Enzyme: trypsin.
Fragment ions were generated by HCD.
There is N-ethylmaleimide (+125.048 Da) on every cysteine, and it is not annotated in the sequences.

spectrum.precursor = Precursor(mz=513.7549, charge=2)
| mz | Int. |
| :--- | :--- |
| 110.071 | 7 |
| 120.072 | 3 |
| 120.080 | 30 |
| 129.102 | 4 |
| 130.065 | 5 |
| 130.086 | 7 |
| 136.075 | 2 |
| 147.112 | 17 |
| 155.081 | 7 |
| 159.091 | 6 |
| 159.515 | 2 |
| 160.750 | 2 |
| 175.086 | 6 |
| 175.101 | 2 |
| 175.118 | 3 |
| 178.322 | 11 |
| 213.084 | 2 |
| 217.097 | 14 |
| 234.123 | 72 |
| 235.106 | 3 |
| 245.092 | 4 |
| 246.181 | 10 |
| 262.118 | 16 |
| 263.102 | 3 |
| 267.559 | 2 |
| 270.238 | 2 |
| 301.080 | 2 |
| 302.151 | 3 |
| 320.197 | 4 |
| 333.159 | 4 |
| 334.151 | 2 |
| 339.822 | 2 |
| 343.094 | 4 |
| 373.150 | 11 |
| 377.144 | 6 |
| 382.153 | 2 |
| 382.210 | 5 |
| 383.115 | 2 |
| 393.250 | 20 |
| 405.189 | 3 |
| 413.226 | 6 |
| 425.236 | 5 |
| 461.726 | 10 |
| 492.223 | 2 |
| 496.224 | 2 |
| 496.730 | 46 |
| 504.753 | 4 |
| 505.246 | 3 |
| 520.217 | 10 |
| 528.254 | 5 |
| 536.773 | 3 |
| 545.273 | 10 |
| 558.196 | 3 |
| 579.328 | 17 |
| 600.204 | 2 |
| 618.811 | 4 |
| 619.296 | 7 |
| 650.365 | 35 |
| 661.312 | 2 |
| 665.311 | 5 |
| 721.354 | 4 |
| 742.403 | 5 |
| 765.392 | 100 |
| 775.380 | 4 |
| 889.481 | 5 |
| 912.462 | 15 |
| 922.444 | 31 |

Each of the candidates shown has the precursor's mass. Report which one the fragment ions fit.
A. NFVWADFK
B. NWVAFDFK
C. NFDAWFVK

NFDAWFVK, candidate C. Matching the b and y ions to the spectrum gives 4 for A, 2 for B and 9 for C.

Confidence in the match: 0.99
Peaks accounted for:
120.080 → imm F
129.102 → y1-H2O+
130.086 → y1-NH3+
147.112 → y1+
159.091 → imm W
234.123 → a2+
235.106 → internal-FD-CO
245.092 → b2-NH3+
246.181 → y2+
262.118 → b2+
263.102 → internal-FD
373.150 → internal-DAW
377.144 → b3+
393.250 → y3+
405.189 → internal-AWF
504.753 → parent-H2O++
505.246 → parent-NH3++
520.217 → internal-FDAW
579.328 → y4+
650.365 → y5+
765.392 → y6+
912.462 → y7+